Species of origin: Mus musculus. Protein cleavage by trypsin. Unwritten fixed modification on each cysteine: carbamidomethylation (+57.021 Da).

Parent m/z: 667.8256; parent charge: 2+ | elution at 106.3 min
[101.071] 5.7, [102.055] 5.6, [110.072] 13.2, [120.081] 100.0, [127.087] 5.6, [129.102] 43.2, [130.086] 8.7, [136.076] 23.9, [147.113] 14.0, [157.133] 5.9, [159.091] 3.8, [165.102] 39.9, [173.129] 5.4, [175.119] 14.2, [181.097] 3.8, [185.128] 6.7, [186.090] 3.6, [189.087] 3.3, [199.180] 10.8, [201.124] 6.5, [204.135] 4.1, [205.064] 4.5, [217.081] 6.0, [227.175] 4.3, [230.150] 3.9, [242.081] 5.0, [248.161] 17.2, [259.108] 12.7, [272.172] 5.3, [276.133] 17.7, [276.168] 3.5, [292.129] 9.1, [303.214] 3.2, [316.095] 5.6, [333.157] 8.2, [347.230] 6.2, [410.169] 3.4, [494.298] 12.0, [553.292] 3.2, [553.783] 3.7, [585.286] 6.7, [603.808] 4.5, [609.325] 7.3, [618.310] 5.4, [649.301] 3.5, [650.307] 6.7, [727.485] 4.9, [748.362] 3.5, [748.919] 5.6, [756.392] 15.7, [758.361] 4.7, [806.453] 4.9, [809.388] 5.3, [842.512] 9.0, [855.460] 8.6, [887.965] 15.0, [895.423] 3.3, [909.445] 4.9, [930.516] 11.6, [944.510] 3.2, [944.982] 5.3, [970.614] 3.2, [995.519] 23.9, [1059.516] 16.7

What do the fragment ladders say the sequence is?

The precursor, m/z 667.8256 with charge state 2+, has neutral mass 1333.637 Da.

The y series goes from the C-terminus, and its starting value is water plus a proton (19.018):
y1 147.113: +128.095 = K
y2 248.161: +101.048 = T
y3 347.230: +99.069 = V
y4 494.298: +147.068 = F
y5 609.325: +115.027 = D
y6 756.392: +147.067 = F
y7 855.460: +99.068 = V
y9 1059.516: +204.056 = a gap that may be G + M(+15.99) (this step gives no order)
From the last y ion to the intact peptide (MH+): 275.13 = a gap that may be F + Q, or K + M(+15.99) (this step gives no order)

b series, N-terminal residue first, counted from a proton (1.007):
b2 276.133: +275.126 = a gap that may be F + Q, or K + M(+15.99) (this step gives no order)
b3 333.157: +57.024 = G

b 333.157 plus y 855.460 differs from the neutral mass plus two protons by 147.03 = M(+15.99)

These steps get as far as (275.126 Da)GM[Oxidation]VFDFVTK, leaving the gaps open.

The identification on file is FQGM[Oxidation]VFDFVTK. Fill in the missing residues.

The gap of 275.126 is FQ, calculated 275.127.
The peptide's calculated mass is 1333.638 Da.

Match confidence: 99%
Interpreted peaks: {"120.081": "imm F", "129.102": "y_1-H2O", "995.519": "y_9-CH4SO", "276.133": "b_2", "248.161": "y_2", "1059.516": "y_9", "756.392": "y_6", "147.113": "y_1", "259.108": "b_2-NH3", "494.298": "y_4", "130.086": "y_1-NH3", "855.460": "y_7", "333.157": "b_3", "609.325": "y_5", "585.286": "y_10-H2O^2", "347.230": "y_3", "101.071": "imm Q", "230.150": "y_2-H2O", "410.169": "int. FDF"}